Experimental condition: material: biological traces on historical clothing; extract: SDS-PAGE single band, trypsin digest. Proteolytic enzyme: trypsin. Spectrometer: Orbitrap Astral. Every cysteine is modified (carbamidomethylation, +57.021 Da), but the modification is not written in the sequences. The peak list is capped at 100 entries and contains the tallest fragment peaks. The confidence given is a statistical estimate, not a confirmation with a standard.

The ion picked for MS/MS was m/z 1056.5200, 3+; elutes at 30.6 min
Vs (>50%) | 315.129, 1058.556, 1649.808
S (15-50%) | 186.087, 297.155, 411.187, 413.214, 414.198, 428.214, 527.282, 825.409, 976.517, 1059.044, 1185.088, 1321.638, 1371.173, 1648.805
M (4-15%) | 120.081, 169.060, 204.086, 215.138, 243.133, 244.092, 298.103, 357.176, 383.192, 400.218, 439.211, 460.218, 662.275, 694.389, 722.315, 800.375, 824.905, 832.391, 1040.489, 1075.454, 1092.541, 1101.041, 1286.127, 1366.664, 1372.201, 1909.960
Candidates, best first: {"ANEIVASDPALYFQPGQFENPANPAIHEK": "strong", "ANEIVASDPAQYFLPGQFENPANPAIHEK": "very weak"}
The evidence is split between these peptides.
PTMs: none
Bond coverage: 10 of 28
Measured neutral mass: 3166.538 Da
Identified fragments for the first candidate: 413.214 is y(3); 694.389 is y(6); 976.517 is y(9); 1366.664 is y(12); 1648.805 is y(15); 824.905 is y(15)^2; 186.087 is b(2); 315.129 is b(3); 428.214 is b(4); 527.282 is b(5); 800.375 is b(8); 169.060 is b(2)-17; 298.103 is b(3)-17; 411.187 is b(4)-17; 400.218 is a(4); 215.138 is int. EI-28; 243.133 is int. EI; 244.092 is int. NE; 357.176 is int. NEI; 120.081 is Imm-F; 825.409 is y(15)^2 M+1